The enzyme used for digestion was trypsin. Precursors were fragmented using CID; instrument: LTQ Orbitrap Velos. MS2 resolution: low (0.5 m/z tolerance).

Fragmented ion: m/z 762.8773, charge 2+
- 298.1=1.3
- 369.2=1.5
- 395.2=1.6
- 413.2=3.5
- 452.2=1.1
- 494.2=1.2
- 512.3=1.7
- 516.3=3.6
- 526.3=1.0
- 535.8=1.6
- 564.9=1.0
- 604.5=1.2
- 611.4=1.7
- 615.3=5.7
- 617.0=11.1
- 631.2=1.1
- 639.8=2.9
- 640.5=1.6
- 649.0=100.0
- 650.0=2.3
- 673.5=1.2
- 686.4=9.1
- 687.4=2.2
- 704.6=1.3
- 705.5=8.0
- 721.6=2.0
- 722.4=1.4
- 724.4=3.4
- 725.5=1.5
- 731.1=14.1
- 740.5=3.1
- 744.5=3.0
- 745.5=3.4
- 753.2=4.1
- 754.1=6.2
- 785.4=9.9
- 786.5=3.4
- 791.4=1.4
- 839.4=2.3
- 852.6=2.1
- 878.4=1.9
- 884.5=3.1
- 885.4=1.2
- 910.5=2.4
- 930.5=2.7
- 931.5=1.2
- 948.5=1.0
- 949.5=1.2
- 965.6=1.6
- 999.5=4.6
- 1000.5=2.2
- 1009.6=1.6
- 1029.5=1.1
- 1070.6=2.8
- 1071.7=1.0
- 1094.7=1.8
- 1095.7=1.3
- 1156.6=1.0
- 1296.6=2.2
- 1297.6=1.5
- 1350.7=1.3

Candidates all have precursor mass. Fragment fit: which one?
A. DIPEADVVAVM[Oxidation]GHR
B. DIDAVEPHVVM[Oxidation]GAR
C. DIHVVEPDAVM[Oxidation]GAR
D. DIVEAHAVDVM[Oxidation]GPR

The answer is DIPEADVVAVM[Oxidation]GHR, option A.

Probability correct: 99%
Annotated peaks:
  649.0 y12^2+
  785.4 y7
  686.4 y6
  705.5 y13^2+
  754.1 precursor-H2O^2+
  615.3 y5
  999.5 y9
  516.3 y4
  786.5 y7 isotope
  884.5 y8
  740.5 b7
  1070.6 y10
  910.5 b9
  839.4 b8
  1296.6 y12
  687.4 y6 isotope
  1000.5 y9 isotope
  1009.6 b10
  1297.6 y12 isotope
  885.4 y8 isotope
  1071.7 y10 isotope